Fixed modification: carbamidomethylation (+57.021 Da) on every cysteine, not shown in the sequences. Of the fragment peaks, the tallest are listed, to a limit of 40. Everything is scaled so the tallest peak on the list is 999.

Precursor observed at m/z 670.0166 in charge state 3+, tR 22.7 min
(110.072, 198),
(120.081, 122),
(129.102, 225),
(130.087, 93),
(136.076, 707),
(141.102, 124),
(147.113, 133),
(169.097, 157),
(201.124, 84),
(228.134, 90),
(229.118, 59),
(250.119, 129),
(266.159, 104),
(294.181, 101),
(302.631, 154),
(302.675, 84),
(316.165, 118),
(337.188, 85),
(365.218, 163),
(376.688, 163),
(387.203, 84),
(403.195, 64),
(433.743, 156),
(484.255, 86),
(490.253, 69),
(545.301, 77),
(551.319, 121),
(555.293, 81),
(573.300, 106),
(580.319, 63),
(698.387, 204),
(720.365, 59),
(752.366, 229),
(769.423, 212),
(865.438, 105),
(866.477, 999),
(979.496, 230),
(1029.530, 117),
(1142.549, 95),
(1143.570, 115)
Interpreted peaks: 147.113 is y1+; 294.181 is y2+; 365.218 is y3+; 551.319 is y5+; 698.387 is y6+; 769.423 is y7+; 866.477 is y8+; 433.743 is y8++; 1029.530 is y9+; 1143.570 is y10+; 266.159 is b2+; 580.319 is b6+; 752.366 is b8+; 376.688 is b8++; 979.496 is b10+; 490.253 is b10++; 1142.549 is b11+; 129.102 is y1-H2O+; 130.087 is y1-NH3+; 720.365 is b14-H2O++; 141.102 is internal-PA-CO; 169.097 is internal-PA; 201.124 is internal-DL-CO; 228.134 is internal-LN; 229.118 is internal-DL; 316.165 is internal-PAF; 403.195 is internal-PAFS; 573.300 is internal-PAFSVA; 110.072 is immonium H; 120.081 is immonium F; 136.076 is immonium Y
Matches:
- HKGASVGDLNYPAFSVAFK (secure)
PTMs: none
Monoisotopic mass: 2007.0214 Da
Mass error: +3.3 ppm
Bonds covered: 12 of 18
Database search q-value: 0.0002
Protein's organism: Brachypodium distachyon
Neutral mass: 2007.028 Da

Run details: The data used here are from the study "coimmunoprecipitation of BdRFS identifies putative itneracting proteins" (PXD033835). The sample derives from Brachypodium distachyon. Experimental condition: material: leaf; health: healthy; extract: co-immunoprecipitation eluate, in-gel trypsin digest. The digestion used trypsin. Tandem mass spectra were obtained on Q Exactive HF by means of HCD fragmentation.